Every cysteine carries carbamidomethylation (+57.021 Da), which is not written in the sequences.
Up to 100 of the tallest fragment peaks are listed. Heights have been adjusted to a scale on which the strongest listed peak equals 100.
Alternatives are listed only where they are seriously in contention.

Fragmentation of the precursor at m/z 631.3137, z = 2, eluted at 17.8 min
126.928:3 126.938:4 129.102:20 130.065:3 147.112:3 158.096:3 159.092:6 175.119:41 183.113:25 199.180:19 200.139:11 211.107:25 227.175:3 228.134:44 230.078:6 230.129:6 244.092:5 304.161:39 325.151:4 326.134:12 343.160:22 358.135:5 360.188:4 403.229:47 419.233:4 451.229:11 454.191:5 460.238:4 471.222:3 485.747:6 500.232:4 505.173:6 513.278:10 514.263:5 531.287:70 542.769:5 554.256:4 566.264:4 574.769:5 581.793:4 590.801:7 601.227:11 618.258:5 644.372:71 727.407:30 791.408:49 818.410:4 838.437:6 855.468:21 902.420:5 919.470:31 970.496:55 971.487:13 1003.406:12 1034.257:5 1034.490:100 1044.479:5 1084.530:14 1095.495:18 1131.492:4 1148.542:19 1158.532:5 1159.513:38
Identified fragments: 175.119 y1 +R, 304.161 y2 +E, 403.229 y3 +V, 531.287 y4 +Q, 644.372 y5 +I, 791.408 y6 +M[Oxidation], 919.470 y7 +Q, 460.238 y7++, 1034.490 y8 +D, 1148.542 y9 +N, 574.769 y9++, 228.134 b2 +LN, 343.160 b3 +D, 471.222 b4 +Q, 618.258 b5 +M[Oxidation], 513.278 y4-H2O, 514.263 y4-NH3, 727.407 y6-CH4SO, 855.468 y7-CH4SO, 451.229 y7-H2O++, 970.496 y8-CH4SO, 1084.530 y9-CH4SO, 542.769 y9-CH4SO++, 566.264 y9-NH3++, 211.107 b2-NH3, 325.151 b3-H2O, 326.134 b3-NH3, 454.191 b4-NH3, 554.256 b5-CH4SO, 601.227 b5-NH3, 200.139 a2, 230.078 int ND, 244.092 int DQ, 358.135 int NDQ, 505.173 int NDQM[Oxidation]
Sequence: LNDQM[Oxidation]IQVER
Probability correct: 0.99
PTMs: oxidation on M5; Molecular formula: C51H88N16O19S; Monoisotopic mass: 1260.6132 Da; Mass error: -0.3 ppm; Share of listed intensity explained: 77%; Backbone bonds with an ion: 9 of 9; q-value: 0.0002; Protein: glutamate carboxypeptidase II (Naalad2, A0A2B4SRB4); Location: 665-674; Species: Stylophora pistillata; Neutral mass: 1260.613 Da; Residues whose order the peaks leave open: none

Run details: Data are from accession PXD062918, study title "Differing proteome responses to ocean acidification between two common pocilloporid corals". The sample was obtained from Stylophora pistillata. The study asks how two pocilloporid corals, Stylophora pistillata and Pocillopora damicornis, adjust their proteomes to ocean acidification. Colonies were kept for about two months in seawater at control (~480 ppm), moderate (~940 ppm) or high (~2800 ppm) pCO2, and whole-body tissue was analysed by label-free quantitative proteomics with three or more replicates per species and treatment. Digestion enzyme: trypsin. Fragmentation type: HCD.